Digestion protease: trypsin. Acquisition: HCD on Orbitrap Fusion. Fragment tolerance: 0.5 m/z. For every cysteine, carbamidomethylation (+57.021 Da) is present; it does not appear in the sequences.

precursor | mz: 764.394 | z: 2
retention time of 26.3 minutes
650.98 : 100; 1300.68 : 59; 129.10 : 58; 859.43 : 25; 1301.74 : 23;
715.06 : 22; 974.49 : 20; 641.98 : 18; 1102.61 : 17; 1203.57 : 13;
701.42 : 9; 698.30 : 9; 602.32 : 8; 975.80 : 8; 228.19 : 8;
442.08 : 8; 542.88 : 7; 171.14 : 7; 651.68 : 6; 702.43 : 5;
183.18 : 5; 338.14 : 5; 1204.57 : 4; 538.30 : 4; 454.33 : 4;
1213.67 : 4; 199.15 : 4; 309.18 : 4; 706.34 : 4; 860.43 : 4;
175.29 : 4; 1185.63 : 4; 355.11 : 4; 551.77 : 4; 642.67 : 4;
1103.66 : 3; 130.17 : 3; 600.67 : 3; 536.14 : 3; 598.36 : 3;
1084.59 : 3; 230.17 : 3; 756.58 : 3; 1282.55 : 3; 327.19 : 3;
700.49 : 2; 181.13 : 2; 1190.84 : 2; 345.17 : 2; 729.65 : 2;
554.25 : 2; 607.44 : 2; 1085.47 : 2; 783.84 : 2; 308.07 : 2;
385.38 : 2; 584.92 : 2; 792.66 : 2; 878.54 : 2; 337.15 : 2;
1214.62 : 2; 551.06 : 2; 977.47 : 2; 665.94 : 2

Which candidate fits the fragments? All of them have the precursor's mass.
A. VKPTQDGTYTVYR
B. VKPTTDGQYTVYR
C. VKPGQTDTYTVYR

Answer: A, VKPTQDGTYTVYR.

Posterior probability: 0.99
Assignments: 338.14 y(2); 538.30 y(4); 701.42 y(5); 859.43 y(7); 974.49 y(8); 1102.61 y(9); 551.77 y(9)²⁺; 1203.57 y(10); 602.32 y(10)²⁺; 1300.68 y(11); 650.98 y(11)²⁺; 715.06 y(12)²⁺; 228.19 b(2); 554.25 b(5); 1084.59 y(9)-H2O; 1185.63 y(10)-H2O; 1282.55 y(11)-H2O; 641.98 y(11)-H2O²⁺; 698.30 a(7); 702.43 y(5) 13C; 860.43 y(7) 13C; 1103.66 y(9) 13C; 1204.57 y(10) 13C; 1301.74 y(11) 13C